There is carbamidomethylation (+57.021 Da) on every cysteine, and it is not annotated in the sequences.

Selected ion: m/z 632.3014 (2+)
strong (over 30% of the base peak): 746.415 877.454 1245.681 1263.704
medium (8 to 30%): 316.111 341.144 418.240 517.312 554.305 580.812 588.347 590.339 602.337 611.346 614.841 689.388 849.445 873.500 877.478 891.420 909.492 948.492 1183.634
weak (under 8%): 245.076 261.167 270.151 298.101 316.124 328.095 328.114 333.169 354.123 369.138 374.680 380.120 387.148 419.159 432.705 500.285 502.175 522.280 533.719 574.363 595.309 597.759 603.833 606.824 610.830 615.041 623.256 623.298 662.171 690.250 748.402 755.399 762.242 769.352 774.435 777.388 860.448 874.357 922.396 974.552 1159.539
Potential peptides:
  EDAAMGTAVGSVR (prob. 0.99)
Chemical formula: C50H86N16O20S
Backbone bonds with an ion: 8 of 12
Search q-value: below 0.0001
Residues whose order the peaks leave open: E1-D2, G10-R13
Peak assignments: y8 at 746.415; y9 at 877.454; y7 at 689.388; y5 at 517.312; y10 at 948.492; y6 at 588.347; y4 at 418.240; b3 at 316.111; b3-18 at 298.101; b4-18 at 369.138; b4 at 387.148; precursor-18(2+) at 623.298; y5-17 at 500.285; b2 at 245.076

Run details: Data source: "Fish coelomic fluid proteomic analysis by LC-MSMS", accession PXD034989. Proteins were subjected to digestion with trypsin. The data come from timsTOF Pro.